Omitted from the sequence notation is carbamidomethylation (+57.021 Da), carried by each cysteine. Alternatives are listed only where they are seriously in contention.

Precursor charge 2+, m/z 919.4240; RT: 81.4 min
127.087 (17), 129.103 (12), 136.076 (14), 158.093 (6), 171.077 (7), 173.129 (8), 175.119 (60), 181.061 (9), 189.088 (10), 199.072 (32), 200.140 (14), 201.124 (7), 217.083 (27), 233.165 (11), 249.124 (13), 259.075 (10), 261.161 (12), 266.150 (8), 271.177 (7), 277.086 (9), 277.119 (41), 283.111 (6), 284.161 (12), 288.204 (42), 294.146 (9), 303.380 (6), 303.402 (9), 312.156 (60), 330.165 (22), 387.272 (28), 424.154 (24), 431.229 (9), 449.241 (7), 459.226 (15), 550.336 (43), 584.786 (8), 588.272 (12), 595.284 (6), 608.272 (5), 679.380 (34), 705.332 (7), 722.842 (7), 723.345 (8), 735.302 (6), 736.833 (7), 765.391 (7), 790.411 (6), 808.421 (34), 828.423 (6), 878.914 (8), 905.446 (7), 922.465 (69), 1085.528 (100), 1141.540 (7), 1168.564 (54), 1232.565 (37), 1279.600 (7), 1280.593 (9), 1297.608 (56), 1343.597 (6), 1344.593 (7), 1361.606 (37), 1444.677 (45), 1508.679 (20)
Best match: ESIFEM[Oxidation]YNEEYVLR [possible, 50%]; else ESIFEM[Oxidation]YNEEYVIR [possible, 50%]
Observed mass: 1836.833 Da
Identified fragments, taking the likeliest candidate: 136.076: imm Y, 158.093: y1-NH3, 173.129: int. SI-CO, 175.119: y1, 189.088: a2, 199.072: b2-H2O, 201.124: int. SI, 217.083: b2, 233.165: int. IF-CO, 249.124: int. FE-CO, 259.075: int. EM[Oxidation]-H2O, 261.161: int. IF, 271.177: y2-NH3, 277.086: int. EM[Oxidation], 277.119: int. FE, 288.204: y2, 312.156: b3-H2O, 330.165: b3, 387.272: y3, 424.154: int. FEM[Oxidation], 459.226: b4-H2O, 550.336: y4, 588.272: b5-H2O, 608.272: y9-NH3(2+), 679.380: y5, 735.302: b6-H2O, 790.411: y6-H2O, 808.421: y6, 905.446: y7-NH3, 922.465: y7, 1085.528: y8, 1168.564: y9-CH4SO, 1232.565: y9, 1297.608: y10-CH4SO, 1343.597: y10-H2O, 1344.593: y10-H2O M+1, 1361.606: y10, 1444.677: y11-CH4SO, 1508.679: y11

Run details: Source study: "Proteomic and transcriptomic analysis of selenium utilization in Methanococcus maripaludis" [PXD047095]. The sample was taken from Methanococcus maripaludis. Sample details: strain: JJ (DSM 2067); genome: CP026606; material: cells; medium: McSe medium. Cleaved with trypsin. Tandem mass spectra were obtained on Q Exactive by means of HCD fragmentation.